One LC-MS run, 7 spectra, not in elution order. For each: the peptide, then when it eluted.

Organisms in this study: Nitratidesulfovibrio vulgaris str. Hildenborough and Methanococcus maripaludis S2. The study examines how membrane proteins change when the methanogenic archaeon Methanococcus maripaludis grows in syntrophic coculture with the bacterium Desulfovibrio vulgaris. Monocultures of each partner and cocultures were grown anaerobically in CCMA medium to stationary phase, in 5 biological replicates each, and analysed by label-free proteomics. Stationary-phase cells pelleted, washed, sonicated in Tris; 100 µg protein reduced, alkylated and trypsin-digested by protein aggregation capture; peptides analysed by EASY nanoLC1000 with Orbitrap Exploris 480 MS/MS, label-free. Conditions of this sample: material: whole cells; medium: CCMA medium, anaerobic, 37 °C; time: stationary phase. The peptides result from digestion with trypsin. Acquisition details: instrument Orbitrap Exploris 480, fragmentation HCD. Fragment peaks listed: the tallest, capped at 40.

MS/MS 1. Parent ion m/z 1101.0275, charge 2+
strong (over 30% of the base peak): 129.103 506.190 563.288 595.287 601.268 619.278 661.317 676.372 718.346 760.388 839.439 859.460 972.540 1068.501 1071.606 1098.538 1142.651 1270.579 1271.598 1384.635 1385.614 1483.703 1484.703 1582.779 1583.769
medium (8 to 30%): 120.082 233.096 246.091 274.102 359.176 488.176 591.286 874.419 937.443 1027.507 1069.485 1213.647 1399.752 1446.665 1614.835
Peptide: MTSGEIVVNGDAGMYIGVEMK [99%]
Marked peaks: {"129.103": "y1-H2O", "233.096": "b2", "274.102": "int(SGE)", "488.176": "b5-H2O", "506.190": "b5", "563.288": "y5", "591.286": "a6", "601.268": "b6-H2O", "619.278": "b6", "676.372": "y6", "718.346": "b7", "839.439": "y7", "1027.507": "y9", "1098.538": "y10", "1270.579": "y12", "1384.635": "y13", "1483.703": "y14", "1484.703": "y14 isotope", "1582.779": "y15", "1583.769": "y15 isotope"}
tR = 57.5 min

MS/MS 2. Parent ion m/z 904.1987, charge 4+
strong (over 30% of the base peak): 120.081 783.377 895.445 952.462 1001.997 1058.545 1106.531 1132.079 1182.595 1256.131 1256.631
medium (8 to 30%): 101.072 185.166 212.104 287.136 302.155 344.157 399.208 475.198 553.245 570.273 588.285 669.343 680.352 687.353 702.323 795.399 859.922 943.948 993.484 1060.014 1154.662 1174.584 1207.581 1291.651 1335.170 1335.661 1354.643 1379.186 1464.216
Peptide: TGQGMLVGNSSAFTFLVNAETEHNEYVAARPFR [99%]
Marked peaks: {"101.072": "Imm-Q", "120.081": "Imm-F", "287.136": "b3", "302.155": "int(GML)", "344.157": "b4", "475.198": "b5", "570.273": "b6-H2O", "588.285": "b6", "669.343": "b7-H2O", "680.352": "y11^2", "687.353": "b7", "795.399": "y13^2", "859.922": "y14^2", "895.445": "y15^2", "943.948": "y16-NH3^2", "952.462": "y16^2", "993.484": "y17-NH3^2", "1001.997": "y17^2", "1058.545": "y18^2", "1132.079": "y19^2", "1182.595": "y20^2", "1256.131": "y21^2", "1256.631": "y21^2 isotope", "1291.651": "y22^2", "1335.170": "y23^2", "1335.661": "y23^2 isotope", "1464.216": "y26^2"}
tR = 40.8 min

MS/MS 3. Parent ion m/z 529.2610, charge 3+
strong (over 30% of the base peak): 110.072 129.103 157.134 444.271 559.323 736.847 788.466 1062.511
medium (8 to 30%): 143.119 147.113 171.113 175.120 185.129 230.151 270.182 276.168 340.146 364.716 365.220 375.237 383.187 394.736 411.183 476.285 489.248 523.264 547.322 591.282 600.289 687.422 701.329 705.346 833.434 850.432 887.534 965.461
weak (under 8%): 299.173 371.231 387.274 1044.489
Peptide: LAAMHPDSSEATVTR [99%]
Marked peaks: {"110.072": "Imm-H", "157.134": "a2", "175.120": "y1", "185.129": "b2", "276.168": "y2", "340.146": "int(AMH)", "375.237": "y3", "411.183": "int(AAMH)", "476.285": "y4", "523.264": "precursor-H2O^3", "547.322": "y5", "591.282": "y11-H2O^2", "600.289": "y11^2", "701.329": "y13^2", "736.847": "y14^2", "850.432": "y8", "965.461": "y9", "1062.511": "y10"}
tR = 13.1 min

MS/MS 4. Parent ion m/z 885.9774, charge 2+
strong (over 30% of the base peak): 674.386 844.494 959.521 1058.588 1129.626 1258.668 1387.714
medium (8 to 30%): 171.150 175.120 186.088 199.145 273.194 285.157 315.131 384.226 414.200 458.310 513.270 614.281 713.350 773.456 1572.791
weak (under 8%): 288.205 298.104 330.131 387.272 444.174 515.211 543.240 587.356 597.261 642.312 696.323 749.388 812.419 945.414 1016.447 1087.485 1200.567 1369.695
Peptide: VVGQEEAVDAVSEAVLR [90%]
Marked peaks: {"171.150": "a2", "175.120": "y1", "186.088": "int(GQ)", "199.145": "b2", "285.157": "int(VGQ)", "288.205": "y2", "315.131": "int(GQE)", "330.131": "int(EEA)", "384.226": "b4", "387.272": "y3", "414.200": "int(VGQE)", "444.174": "int(GQEE)", "458.310": "y4", "513.270": "b5", "587.356": "y5", "642.312": "b6", "674.386": "y6", "696.323": "b7-NH3", "713.350": "b7", "749.388": "y14-H2O^2", "773.456": "y7", "812.419": "b8", "844.494": "y8", "959.521": "y9", "1058.588": "y10", "1129.626": "y11", "1258.668": "y12", "1369.695": "y13-H2O", "1387.714": "y13", "1572.791": "y15"}
tR = 34.8 min

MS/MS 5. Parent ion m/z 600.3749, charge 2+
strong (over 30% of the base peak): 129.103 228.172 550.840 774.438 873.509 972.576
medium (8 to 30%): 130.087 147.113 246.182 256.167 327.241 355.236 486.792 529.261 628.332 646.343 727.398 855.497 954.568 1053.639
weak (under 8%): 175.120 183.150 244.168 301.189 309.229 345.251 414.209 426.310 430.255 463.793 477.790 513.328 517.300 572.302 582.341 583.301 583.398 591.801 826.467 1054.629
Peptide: VKVVKEGDVVK [99%]
Marked peaks: {"129.103": "y1-H2O", "130.087": "y1-NH3", "147.113": "y1", "228.172": "b2", "246.182": "y2", "309.229": "b3-H2O", "327.241": "b3", "345.251": "y3", "426.310": "b4", "477.790": "b9^2", "486.792": "y9^2", "517.300": "y5", "550.840": "y10^2", "628.332": "y6-H2O", "646.343": "y6", "774.438": "y7", "855.497": "b8", "873.509": "y8", "954.568": "b9", "972.576": "y9", "1053.639": "b10"}
tR = 9.1 min

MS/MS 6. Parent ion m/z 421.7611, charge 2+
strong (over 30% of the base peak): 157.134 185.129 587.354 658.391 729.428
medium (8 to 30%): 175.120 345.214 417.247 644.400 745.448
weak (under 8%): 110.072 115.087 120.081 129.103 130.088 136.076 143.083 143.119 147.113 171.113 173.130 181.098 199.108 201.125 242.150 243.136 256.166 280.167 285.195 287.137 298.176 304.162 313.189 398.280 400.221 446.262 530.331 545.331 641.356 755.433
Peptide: LAAGILER [99%]
Marked peaks: {"115.087": "int(AA-CO)", "143.083": "int(AA)", "143.119": "int(GI-CO)", "157.134": "a2", "171.113": "int(GI)", "175.120": "y1", "185.129": "b2", "242.150": "int(AGI)", "243.136": "int(LE)", "256.166": "b3", "285.195": "a4", "287.137": "y2-NH3", "304.162": "y2", "313.189": "b4", "400.221": "y3-NH3", "417.247": "y3", "530.331": "y4", "587.354": "y5", "658.391": "y6", "729.428": "y7"}
tR = 20.5 min

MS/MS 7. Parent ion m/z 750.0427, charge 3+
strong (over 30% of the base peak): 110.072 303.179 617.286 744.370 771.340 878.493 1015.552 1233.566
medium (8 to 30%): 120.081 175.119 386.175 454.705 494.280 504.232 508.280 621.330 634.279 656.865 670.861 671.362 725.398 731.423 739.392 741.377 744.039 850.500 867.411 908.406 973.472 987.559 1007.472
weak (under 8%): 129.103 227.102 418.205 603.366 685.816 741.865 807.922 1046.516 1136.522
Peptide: RIYAVQFHPEVHHSEDGAR [99%]
Marked peaks: {"110.072": "Imm-H", "120.081": "Imm-F", "175.119": "y1", "227.102": "int(PE)", "303.179": "y3", "386.175": "y7^2", "418.205": "y4", "454.705": "y8^2", "508.280": "b8^2", "603.366": "b5", "617.286": "y11^2", "621.330": "b10^2", "634.279": "y6", "670.861": "b11^2", "671.362": "b11^2 isotope", "685.816": "y12^2", "731.423": "b6", "739.392": "b12^2", "744.039": "precursor-H2O^3", "744.370": "precursor-NH3^3", "771.340": "y7", "807.922": "b13^2", "850.500": "a7", "878.493": "b7", "908.406": "y8", "973.472": "b16^2", "987.559": "a8", "1007.472": "y9", "1015.552": "b8", "1046.516": "y18^2", "1136.522": "y10", "1233.566": "y11"}
tR = 13.9 min